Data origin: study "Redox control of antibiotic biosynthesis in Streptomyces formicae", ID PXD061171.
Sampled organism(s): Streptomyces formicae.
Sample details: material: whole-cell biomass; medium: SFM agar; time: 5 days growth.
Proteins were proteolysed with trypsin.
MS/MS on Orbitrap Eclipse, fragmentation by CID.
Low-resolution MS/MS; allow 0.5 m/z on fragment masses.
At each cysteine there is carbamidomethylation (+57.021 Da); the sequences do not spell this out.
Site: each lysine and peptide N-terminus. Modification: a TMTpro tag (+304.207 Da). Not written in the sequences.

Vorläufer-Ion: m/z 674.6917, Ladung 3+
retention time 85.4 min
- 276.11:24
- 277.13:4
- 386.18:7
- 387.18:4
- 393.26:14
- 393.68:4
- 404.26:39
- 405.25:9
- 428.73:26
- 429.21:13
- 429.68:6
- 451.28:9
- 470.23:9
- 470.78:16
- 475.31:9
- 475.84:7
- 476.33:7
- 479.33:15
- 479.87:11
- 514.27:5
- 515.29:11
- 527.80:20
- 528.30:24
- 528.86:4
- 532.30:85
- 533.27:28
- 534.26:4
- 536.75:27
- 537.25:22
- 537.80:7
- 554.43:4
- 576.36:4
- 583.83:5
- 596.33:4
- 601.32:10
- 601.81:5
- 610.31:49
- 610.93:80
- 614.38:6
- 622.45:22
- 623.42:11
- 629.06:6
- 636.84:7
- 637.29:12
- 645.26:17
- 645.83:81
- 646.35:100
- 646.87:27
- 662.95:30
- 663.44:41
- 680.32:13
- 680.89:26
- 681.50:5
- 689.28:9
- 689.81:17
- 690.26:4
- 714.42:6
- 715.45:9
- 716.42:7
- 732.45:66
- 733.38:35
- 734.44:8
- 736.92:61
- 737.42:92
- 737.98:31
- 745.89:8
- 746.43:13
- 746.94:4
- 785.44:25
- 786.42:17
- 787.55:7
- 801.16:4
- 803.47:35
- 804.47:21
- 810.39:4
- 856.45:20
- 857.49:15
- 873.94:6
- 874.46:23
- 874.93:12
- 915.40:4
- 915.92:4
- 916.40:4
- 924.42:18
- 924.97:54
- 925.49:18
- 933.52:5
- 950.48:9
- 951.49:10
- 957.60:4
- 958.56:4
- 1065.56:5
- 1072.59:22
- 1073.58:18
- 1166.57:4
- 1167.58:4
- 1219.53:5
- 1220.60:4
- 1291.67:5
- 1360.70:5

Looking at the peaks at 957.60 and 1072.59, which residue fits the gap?
The two peaks differ by 114.99; this matches aspartate (D), residue mass 115.03.

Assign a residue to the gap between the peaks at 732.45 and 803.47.
Gap of 71.02 observed, consistent with residue mass 71.04 for alanine (A).

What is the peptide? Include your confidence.
#1 AVFYATDFASLQQTR (firm)

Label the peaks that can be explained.
y2: 276.11
y3-H2O: 386.18
y7-H2O++ or b4++: 393.26
y3: 404.26
y3 iso1: 405.25
b2: 475.31
y8++: 475.84
y4-H2O: 514.27
y4-NH3: 515.29
b7-H2O++: 527.80
y4: 532.30
b7++: 536.75
y10++: 583.83
b8-H2O++: 601.32
b8++: 610.31
b3: 622.45
b3 iso1: 623.42
b9-H2O++: 636.84
y5: 645.26
b9++: 645.83
b10++: 689.28
y6-H2O: 714.42
y6: 732.45
y6 iso1: 733.38
b11-H2O++: 736.92
b11++: 745.89
b4: 785.44
y7: 803.47
y7 iso1: 804.47
b5: 856.45
b13++: 873.94
b14++: 924.97
y8-NH3: 933.52
y8: 950.48
b6: 957.60
y9: 1065.56
b7: 1072.59
b7 iso1: 1073.58
y10: 1166.57

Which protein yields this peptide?
Oligopeptide ABC transporter, periplasmic oligopeptide-binding protein OppA (KY5_5630, A0A291QGG7), residues 346 to 360.

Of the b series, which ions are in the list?
b2, b3, b4, b5, b6, b7, b8, b9, b10, b11, b13 and b14.

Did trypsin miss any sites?
The peptide contains none.

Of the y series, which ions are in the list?
y2, y3, y4, y5, y6, y7, y8, y9 and y10.